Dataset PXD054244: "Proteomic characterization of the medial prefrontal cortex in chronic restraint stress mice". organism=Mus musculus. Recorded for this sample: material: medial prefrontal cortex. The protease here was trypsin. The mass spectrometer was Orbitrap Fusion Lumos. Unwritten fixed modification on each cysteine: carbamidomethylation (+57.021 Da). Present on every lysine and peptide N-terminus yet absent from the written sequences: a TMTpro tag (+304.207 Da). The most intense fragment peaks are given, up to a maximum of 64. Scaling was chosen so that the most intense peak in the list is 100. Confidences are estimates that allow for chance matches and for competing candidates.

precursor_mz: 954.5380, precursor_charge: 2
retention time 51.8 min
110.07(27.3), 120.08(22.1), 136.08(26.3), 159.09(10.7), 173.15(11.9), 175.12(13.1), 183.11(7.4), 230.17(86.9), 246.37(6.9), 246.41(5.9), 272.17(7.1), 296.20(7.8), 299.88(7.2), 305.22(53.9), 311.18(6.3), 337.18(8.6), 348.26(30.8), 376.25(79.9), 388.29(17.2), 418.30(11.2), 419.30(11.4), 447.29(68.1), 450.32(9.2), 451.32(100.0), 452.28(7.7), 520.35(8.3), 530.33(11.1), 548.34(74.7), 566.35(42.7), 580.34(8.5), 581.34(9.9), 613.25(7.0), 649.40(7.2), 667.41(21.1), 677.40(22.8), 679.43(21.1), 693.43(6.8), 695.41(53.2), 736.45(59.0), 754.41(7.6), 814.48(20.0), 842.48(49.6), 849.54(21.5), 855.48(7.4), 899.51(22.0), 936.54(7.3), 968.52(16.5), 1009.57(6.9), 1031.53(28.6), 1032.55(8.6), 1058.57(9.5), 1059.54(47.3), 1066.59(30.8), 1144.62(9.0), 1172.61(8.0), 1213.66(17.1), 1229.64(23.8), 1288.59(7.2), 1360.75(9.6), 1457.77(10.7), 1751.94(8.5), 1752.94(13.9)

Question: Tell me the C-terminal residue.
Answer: K, lysine.

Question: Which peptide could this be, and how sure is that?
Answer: AATFFGCIGIDK
Posterior probability: 99%

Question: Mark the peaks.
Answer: 120.08 = immonium F; 305.22 = tag ion; 348.26 = a(1); 376.25 = b(1); 419.30 = a(2); 447.29 = b(2); 451.32 = y(1); 520.35 = a(3); 530.33 = b(3)-H2O; 548.34 = b(3); 566.35 = y(2); 667.41 = a(4); 677.40 = b(4)-H2O; 679.43 = y(3); 695.41 = b(4); 736.45 = y(4); 814.48 = a(5); 842.48 = b(5); 849.54 = y(5); 899.51 = b(6); 1009.57 = y(6); 1031.53 = a(7); 1059.54 = b(7); 1066.59 = y(7); 1144.62 = a(8); 1172.61 = b(8); 1213.66 = y(8); 1229.64 = b(9); 1360.75 = y(9)